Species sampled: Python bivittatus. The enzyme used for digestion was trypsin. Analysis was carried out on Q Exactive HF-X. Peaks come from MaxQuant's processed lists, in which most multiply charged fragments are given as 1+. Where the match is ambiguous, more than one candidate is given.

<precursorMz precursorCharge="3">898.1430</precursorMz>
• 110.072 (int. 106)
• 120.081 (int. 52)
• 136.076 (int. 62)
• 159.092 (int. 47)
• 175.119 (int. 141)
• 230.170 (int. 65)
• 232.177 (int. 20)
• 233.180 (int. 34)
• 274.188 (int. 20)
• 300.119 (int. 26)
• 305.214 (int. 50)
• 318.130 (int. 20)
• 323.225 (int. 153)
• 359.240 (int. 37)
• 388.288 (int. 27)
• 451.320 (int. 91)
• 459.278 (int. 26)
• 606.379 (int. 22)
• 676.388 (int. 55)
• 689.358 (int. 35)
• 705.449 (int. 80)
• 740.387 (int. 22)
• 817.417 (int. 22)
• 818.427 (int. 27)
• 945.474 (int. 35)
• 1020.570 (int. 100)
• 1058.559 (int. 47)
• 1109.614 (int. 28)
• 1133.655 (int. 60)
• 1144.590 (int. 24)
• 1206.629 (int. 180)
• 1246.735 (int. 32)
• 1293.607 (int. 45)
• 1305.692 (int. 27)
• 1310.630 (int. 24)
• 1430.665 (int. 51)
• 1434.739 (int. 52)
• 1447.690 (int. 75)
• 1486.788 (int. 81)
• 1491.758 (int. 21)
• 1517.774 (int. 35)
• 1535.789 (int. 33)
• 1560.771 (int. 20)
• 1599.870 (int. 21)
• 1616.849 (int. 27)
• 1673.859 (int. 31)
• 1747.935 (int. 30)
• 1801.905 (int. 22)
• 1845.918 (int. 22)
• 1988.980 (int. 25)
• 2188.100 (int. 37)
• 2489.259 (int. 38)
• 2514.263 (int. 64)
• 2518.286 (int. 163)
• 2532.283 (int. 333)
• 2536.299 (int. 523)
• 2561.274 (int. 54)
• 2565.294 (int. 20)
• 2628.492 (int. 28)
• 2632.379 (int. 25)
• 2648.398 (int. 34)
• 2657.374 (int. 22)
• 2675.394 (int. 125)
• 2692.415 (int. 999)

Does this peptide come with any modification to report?
Yes. Mods: a TMTpro tag on the N-terminus.

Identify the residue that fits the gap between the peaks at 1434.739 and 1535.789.
The two peaks differ by 101.050; this matches threonine (T), residue mass 101.048.

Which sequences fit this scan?
(tmtpro)-DRVESLSDVETVLQQSAGDIAR
Estimated probability: 0.99

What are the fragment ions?
y_1	175.12
whole tag	305.21
y_3	359.24
y_7	689.36
y_8	817.42
y_9	945.47
y_10	1058.56
b_8	1206.63
b_9	1305.69
b_10	1434.74
y_14	1486.79
b_11-H2O	1517.77
b_11	1535.79
b_12-H2O	1616.85
b_13	1747.94
b_21	2518.29
precursor	2692.42

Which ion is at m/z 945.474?
Ion: y_9. m/z: 945.474. Corresponds to the last 9 residues (QQSAGDIAR), charge 1+.